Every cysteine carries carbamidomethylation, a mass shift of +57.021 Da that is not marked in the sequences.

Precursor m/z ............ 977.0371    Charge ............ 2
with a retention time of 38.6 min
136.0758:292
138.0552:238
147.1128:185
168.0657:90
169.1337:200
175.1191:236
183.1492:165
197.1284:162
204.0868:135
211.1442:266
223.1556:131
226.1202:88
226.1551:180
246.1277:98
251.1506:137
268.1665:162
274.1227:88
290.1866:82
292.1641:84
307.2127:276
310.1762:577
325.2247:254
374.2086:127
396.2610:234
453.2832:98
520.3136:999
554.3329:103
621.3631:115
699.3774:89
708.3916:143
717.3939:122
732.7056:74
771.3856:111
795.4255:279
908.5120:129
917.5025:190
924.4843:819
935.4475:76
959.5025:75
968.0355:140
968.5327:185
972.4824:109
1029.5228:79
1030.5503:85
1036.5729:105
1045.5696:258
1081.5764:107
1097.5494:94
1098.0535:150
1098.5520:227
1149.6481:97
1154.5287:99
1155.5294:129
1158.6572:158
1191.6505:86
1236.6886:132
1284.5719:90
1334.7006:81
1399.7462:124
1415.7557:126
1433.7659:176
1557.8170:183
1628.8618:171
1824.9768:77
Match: KPVAGTYSLQISSTPLYK (confidence 0.99)
Molecular formula: C90H145N21O27 | Calculated mass: 1952.0619 Da | Precursor error: -1.1 ppm | Explained intensity: 66% | Bond coverage: 16 of 17 | Source protein: Fibrillin-1 (FBN1, P35555) | Taxon: Homo sapiens | Observed mass: 1952.060 Da | Order taken from the database: P15-L16
Interpreted peaks:
m/z 136.0758: imm Y
m/z 147.1128: y(1)
m/z 169.1337: internal PV-CO
m/z 183.1492: internal PL-CO
m/z 197.1284: internal PV
m/z 211.1442: internal PL
m/z 226.1551: b(2)
m/z 268.1665: internal PVA
m/z 292.1641: y(2)-H2O
m/z 307.2127: b(3)-H2O
m/z 310.1762: y(2)
m/z 325.2247: b(3)
m/z 374.2086: internal PLY
m/z 396.2610: b(4)
m/z 453.2832: b(5)
m/z 520.3136: y(4)
m/z 554.3329: b(6)
m/z 621.3631: y(5)
m/z 699.3774: b(7)-H2O
m/z 708.3916: y(6)
m/z 717.3939: b(7)
m/z 795.4255: y(7)
m/z 908.5120: y(8)
m/z 917.5025: b(9)
m/z 968.0355: p-H2O^2
m/z 968.5327: p-NH3^2
m/z 1036.5729: y(9)
m/z 1045.5696: b(10)
m/z 1149.6481: y(10)
m/z 1158.6572: b(11)
m/z 1236.6886: y(11)
m/z 1399.7462: y(12)
m/z 1415.7557: b(14)-H2O
m/z 1433.7659: b(14)
m/z 1557.8170: y(14)
m/z 1628.8618: y(15)
m/z 1824.9768: y(17)

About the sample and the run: Taxonomy: Homo sapiens. Recorded for this sample: strain: primary adipose-derived stem cells; medium: StemPro E8 serum- and albumin-free medium; time: 24 h preconditioning; method: nanoUPLC C18 reversed phase, Q Exactive Plus, positive mode, label-free. Proteins were subjected to digestion with trypsin. The method of fragmentation was HCD.